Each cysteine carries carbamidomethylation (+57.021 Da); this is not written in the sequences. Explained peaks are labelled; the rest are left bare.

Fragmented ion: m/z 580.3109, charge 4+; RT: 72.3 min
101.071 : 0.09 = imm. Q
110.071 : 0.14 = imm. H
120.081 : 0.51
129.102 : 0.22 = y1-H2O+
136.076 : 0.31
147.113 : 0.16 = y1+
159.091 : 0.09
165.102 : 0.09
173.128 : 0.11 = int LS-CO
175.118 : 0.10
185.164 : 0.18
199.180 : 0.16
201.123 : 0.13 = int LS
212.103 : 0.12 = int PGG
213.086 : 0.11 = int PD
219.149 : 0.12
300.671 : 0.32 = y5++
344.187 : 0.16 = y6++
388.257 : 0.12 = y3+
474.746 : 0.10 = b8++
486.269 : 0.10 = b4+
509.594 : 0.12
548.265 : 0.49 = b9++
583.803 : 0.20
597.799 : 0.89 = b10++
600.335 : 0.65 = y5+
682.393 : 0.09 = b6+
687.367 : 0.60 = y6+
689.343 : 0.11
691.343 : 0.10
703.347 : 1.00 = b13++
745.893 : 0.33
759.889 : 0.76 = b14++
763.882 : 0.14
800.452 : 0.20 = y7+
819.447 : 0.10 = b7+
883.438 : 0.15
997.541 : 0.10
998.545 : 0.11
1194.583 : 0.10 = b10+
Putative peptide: RTEVPVHEM[+15.9949]VPGGLLSPDLQK (prob. 99%)
Mods: oxidation on M9
Chemical formula: C101H168N28O32S
Error: +1.9 ppm
Bond coverage: 12 of 20
From protein: Uncharacterized protein (AXG93_209s1180, A0A176VHK3)
Residues: 578-598
Taxon: Marchantia polymorpha
Precursor neutral mass: 2317.214 Da
Order taken from the database: R1-V4, P5-V6, P11-G13, P17-D18, L19-Q20

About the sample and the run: The sample derives from Marchantia polymorpha. Sample conditions: run type: fraction series; material: thallus with rhizoids; pooled conditions: Tak-1, Tak-2, Mpfer-1, Mpmri-1; extract: strong cation exchange fractionation; fraction: SCX fraction 8. Enzymatic digestion was performed using trypsin. Mass spectrometer: Q Exactive Plus. Fragmentation method: HCD.